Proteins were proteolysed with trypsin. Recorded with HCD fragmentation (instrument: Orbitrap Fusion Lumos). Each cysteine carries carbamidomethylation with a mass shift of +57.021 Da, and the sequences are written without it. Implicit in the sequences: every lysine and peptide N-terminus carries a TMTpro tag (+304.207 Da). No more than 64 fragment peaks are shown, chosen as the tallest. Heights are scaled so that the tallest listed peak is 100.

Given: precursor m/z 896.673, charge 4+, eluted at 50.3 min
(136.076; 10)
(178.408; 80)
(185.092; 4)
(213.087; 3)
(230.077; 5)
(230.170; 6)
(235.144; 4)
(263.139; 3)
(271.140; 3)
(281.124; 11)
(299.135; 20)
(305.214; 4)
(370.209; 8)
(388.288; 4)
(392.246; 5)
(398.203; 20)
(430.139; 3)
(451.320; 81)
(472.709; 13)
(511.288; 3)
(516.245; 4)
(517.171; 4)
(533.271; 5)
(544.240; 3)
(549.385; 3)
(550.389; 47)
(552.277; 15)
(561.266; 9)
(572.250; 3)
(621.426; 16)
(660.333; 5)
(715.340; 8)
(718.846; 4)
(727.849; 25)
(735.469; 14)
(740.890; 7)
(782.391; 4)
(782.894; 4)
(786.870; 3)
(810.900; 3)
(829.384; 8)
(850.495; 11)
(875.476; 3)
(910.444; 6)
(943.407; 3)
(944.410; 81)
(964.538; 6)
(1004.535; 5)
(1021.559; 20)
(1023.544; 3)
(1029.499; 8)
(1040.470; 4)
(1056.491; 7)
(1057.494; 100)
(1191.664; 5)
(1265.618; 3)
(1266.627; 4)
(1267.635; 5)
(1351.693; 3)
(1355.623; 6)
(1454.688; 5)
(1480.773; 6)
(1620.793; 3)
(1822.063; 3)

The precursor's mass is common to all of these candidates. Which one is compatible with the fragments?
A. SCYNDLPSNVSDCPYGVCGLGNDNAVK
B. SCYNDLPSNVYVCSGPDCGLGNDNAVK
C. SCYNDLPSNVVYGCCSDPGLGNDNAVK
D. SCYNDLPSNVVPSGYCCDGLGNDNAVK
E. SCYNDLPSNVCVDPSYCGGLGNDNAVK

B, peptide SCYNDLPSNVYVCSGPDCGLGNDNAVK.

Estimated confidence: 99%
Assigned peaks:
m/z 451.320: y1
m/z 550.389: y2
m/z 621.426: y3
m/z 735.469: y4
m/z 850.495: y5
m/z 964.538: y6
m/z 1021.559: y7
m/z 511.288: y7 2+
m/z 1191.664: y9
m/z 1351.693: y10
m/z 782.391: y12 2+
m/z 1620.793: y13
m/z 810.900: y13 2+
m/z 392.246: b1
m/z 552.277: b2
m/z 715.340: b3
m/z 829.384: b4
m/z 944.410: b5
m/z 1057.494: b6
m/z 1355.623: b9
m/z 1454.688: b10
m/z 1004.535: y7-NH3
m/z 1056.491: y17-H2O 2+
m/z 1040.470: b6-NH3
m/z 1029.499: a6
m/z 185.092: internal PS
m/z 213.087: internal PD
m/z 230.077: internal ND
m/z 235.144: internal VY-CO
m/z 263.139: internal VY
m/z 281.124: internal PSN-H2O
m/z 299.135: internal PSN
m/z 398.203: internal PSNV
m/z 430.139: internal GPDC
m/z 561.266: internal PSNVY
m/z 660.333: internal PSNVYV
m/z 136.076: imm(Y)
m/z 305.214: tag ion
m/z 782.894: y12 2+ isotope